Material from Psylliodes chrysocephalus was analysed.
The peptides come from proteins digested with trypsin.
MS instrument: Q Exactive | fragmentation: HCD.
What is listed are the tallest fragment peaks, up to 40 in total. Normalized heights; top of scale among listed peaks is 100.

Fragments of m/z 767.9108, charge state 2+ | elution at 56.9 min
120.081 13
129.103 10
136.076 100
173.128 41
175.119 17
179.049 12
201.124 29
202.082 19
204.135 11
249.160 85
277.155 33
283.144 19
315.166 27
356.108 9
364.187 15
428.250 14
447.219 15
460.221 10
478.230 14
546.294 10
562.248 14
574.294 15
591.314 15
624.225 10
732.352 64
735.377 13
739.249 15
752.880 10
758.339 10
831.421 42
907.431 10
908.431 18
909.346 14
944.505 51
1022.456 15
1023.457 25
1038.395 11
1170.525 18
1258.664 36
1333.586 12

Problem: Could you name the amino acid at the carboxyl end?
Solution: Residue: lysine (K).

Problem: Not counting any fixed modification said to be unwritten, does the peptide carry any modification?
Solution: Nope.

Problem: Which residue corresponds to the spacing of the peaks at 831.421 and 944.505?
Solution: Measured gap 113.084 versus residue mass 113.084: a match to leucine or isoleucine (L/I).

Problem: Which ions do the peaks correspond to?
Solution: 204.135 (y2), 447.219 (y4), 562.248 (y5), 732.352 (y7), 831.421 (y8), 944.505 (y9), 1258.664 (y12), 277.155 (b2), 364.187 (b3), 478.230 (b4), 591.314 (b5), 129.103 (y1-H2O), 315.166 (y3-H2O), 460.221 (b4-H2O), 249.160 (a2), 173.128 (IS-CO internal), 201.124 (IS internal), 202.082 (SN internal), 428.250 (ISNI internal), 136.076 (imm(Y))

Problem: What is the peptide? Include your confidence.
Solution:
1. YISNILVGLDNEGK | near certain, 99%

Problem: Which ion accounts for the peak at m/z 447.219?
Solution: m/z 447.219, ion y4, the last 4 residues (NEGK), charge 1+.